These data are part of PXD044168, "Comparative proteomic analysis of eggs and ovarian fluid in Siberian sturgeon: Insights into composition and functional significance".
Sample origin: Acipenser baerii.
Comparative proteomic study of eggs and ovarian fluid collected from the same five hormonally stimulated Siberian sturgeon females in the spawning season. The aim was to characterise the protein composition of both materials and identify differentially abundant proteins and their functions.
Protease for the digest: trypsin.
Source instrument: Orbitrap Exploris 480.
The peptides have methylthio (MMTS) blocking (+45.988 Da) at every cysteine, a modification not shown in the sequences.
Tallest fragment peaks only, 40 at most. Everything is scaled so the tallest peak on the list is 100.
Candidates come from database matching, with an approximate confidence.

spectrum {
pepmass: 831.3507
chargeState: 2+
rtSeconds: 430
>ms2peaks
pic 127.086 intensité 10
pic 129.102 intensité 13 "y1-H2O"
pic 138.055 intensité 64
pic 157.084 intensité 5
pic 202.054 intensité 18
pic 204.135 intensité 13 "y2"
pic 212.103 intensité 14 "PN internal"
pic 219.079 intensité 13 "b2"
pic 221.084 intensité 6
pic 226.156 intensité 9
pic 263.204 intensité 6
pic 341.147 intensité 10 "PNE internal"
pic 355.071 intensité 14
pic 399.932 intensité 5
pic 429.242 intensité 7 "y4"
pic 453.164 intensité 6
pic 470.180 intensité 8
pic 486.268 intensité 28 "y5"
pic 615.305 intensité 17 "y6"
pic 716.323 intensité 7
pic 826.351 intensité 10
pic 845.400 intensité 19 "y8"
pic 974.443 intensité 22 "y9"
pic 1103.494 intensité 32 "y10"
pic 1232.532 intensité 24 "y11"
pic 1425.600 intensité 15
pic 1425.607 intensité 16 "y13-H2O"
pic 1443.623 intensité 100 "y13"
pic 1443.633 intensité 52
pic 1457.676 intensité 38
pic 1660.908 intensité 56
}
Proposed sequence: AM(+15.99)PNEEETEEGPQGK
Chance of being right: 0.99
Other contenders: none close
Molecular formula: C66H104N18O30S
Bond coverage: 9 of 14
Source protein: Vitellogenin (EOD39_12989, A0A662YPP2)
Position in protein: 1057-1071